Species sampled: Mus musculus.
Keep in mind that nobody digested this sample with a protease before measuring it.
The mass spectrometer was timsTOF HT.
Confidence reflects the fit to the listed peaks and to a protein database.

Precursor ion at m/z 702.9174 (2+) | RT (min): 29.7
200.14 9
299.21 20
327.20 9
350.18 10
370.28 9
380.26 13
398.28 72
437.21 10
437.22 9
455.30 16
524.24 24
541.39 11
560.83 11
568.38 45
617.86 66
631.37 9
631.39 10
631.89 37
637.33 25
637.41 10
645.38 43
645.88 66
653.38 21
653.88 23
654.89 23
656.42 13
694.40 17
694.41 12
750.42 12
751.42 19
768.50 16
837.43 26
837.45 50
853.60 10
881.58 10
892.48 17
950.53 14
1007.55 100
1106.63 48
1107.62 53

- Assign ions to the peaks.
  200.14 int. AK
299.21 b_3+
350.18 y_3+
370.28 a_4+
380.26 b_4-H2O+
398.28 b_4+
437.21 y_4+
455.30 b_5+
524.24 y_5+
568.38 b_6+
617.86 y_12++
637.33 y_6+
637.41 b_7-H2O+
645.38 b_13++
645.88 b_13++ M+1
653.38 y_13++
653.88 y_13++ M+1
694.40 precursor-NH3++
750.42 y_7+
768.50 b_8+
837.45 y_8+
881.58 b_9+
950.53 y_9+
1007.55 y_10+
1106.63 y_11+
1107.62 y_11+ M+1

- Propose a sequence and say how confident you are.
  VAKVGISLLSSPHP
Estimated confidence: 0.99

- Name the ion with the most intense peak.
  That's y_10+ at m/z 1007.55, in other words the last 10 residues (GISLLSSPHP), charge 1+.

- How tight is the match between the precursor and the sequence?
  The computed m/z is 702.9141; the error is therefore +4.7 ppm.

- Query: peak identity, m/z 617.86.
  m/z 617.86 represents y_12++, namely the last 12 residues (KVGISLLSSPHP), charge 2+.

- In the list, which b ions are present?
  b3, b4, b5, b6, b8, b9 and b13.